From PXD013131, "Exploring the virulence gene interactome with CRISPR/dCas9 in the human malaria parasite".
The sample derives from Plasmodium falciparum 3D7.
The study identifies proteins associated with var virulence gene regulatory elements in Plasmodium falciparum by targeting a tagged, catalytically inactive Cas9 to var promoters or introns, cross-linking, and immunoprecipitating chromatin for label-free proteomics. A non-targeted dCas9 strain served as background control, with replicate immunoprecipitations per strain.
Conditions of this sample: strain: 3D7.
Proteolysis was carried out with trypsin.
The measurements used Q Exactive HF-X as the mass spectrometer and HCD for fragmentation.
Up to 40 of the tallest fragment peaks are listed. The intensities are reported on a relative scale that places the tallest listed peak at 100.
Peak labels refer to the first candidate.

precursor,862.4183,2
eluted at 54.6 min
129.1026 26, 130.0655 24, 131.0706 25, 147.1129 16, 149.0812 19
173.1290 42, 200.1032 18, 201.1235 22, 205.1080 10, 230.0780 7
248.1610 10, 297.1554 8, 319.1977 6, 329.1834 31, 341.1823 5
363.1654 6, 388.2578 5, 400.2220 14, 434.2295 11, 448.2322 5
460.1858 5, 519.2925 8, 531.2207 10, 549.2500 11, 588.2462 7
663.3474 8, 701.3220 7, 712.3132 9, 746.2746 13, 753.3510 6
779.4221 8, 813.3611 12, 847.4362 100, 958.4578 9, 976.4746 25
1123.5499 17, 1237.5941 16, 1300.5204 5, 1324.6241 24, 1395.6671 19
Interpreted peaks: 147.1129: y_1, 388.2578: y_3, 519.2925: y_4, 663.3474: y_6, 847.4362: y_8, 976.4746: y_9, 1123.5499: y_10, 1237.5941: y_11, 1324.6241: y_12, 1395.6671: y_13, 201.1235: b_2, 329.1834: b_3, 400.2220: b_4, 129.1026: y_1-H2O, 958.4578: y_9-H2O, 753.3510: y_14-H2O^2, 173.1290: a_2, 200.1032: QA internal, 460.1858: PSGSM internal, 588.2462: PSGSMQ internal
Top candidate: SIQASNFEPSGSMQLK
Assignment confidence: 0.99
Modifications: none | Elemental formula: C73H118N20O26S | Monoisotopic mass: 1722.8247 Da | Precursor mass error: -1.5 ppm | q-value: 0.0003